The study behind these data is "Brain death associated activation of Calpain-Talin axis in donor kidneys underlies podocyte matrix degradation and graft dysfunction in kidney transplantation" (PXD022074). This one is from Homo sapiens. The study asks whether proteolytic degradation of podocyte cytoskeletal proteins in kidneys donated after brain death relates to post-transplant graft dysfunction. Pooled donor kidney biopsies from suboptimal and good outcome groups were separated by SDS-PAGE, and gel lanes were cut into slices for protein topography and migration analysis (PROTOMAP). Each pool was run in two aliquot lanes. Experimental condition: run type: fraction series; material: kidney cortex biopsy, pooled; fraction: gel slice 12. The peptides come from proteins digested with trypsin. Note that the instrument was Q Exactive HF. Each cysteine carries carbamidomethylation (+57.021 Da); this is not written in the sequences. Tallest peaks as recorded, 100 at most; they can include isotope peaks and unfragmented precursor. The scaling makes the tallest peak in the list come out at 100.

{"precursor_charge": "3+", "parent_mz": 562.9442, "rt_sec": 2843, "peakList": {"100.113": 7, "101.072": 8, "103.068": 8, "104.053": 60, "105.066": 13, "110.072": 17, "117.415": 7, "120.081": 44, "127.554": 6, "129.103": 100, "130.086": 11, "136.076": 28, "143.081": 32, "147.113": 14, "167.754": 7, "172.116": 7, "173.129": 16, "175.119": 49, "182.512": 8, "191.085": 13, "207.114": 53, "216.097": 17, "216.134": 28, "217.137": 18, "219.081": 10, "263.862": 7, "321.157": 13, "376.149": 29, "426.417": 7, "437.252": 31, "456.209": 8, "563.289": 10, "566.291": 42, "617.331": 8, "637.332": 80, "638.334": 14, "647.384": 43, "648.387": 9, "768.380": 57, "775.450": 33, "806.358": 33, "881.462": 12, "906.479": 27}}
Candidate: SQSKPYDIMAEVYR (prob. 99%)
Mods: none
Precursor error: +1.5 ppm
Matched intensity: 53%
Bond coverage: 7 of 13
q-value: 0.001
Protein match: 5'-AMP-activated protein kinase catalytic subunit alpha-2 (PRKAA2, P54646)
Residues: 408-421
Taxon: Homo sapiens
Stretches of unproven order: S1-Q2, S3-D7, V12-Y13
What each peak is:
175.119	y1
437.252	y3
566.291	y4
637.332	y5
768.380	y6
881.462	y7
216.097	b2
806.358	b7
321.157	y2-NH3
207.114	b4-H2O²⁺
216.134	internal-SK
376.149	internal-PYD
101.072	imm. Q
104.053	imm. M
136.076	imm. Y
638.334	y5 iso1